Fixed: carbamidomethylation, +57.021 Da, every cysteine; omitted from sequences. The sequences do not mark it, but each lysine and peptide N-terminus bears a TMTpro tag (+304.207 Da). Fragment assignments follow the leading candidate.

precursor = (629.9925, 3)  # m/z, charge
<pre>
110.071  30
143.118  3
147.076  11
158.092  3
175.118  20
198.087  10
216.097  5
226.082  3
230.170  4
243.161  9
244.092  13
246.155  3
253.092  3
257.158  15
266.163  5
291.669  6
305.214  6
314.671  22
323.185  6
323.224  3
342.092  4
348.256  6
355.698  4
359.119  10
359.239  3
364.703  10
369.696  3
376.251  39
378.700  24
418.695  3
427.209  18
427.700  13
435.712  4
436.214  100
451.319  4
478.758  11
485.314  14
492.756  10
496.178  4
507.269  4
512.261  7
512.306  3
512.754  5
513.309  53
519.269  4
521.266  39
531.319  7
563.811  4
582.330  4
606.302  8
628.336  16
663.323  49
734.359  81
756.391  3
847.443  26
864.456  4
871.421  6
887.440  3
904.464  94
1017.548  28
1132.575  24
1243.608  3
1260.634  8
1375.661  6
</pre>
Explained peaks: {"y(1) +R": 175.118, "y(2) +A": 246.155, "y(3) +L": 359.239, "y(4) +C": 519.269, "y(5) +S": 606.302, "y(6) +G": 663.323, "y(7) +A": 734.359, "y(8) +L": 847.443, "y(9) +G": 904.464, "y(10) +L": 1017.548, "y(11) +D": 1132.575, "y(12) +Q": 1260.634, "y(13) +N(deam)": 1375.661, "b(1) +A": 376.251, "b(2) +H": 513.309, "b(2)^2": 257.158, "b(3) +N(deam)": 628.336, "b(3)^2": 314.671, "b(4) +Q": 756.391, "b(4)^2": 378.700, "b(5) +D": 871.421, "b(5)^2": 436.214, "b(6)^2 +L": 492.756, "b(7)^2 +G": 521.266, "y(1)-17": 158.092, "y(9)-17": 887.440, "y(12)-17": 1243.608, "b(4)-18^2": 369.696, "b(5)-18^2": 427.209, "b(5)-17^2": 427.700, "b(7)-18^2": 512.261, "b(7)-17^2": 512.754, "a(1)": 348.256, "a(2)": 485.314, "int(AGS-18)": 198.087, "int(AGS)": 216.097, "int(N(deam)Q)": 244.092, "int(HN(deam))": 253.092, "int(N(deam)QD)": 359.119, "int(HN(deam)QD)": 496.178, "imm H": 110.071, "tag ion": 305.214}
Peptide: AHN(deam)QDLGLAGSCLAR
Est. probability: 0.99
Modifications: deamidation on N3 | Intensity explained: 88% | Cleavages seen: 14 of 14 | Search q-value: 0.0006 | Taxon: Homo sapiens | Neutral mass: 1886.956 Da | Order not shown by the fragments: none

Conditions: The sample material stems from Homo sapiens. The protease used was trypsin. Fragmentation: HCD; instrument: Orbitrap Exploris 480.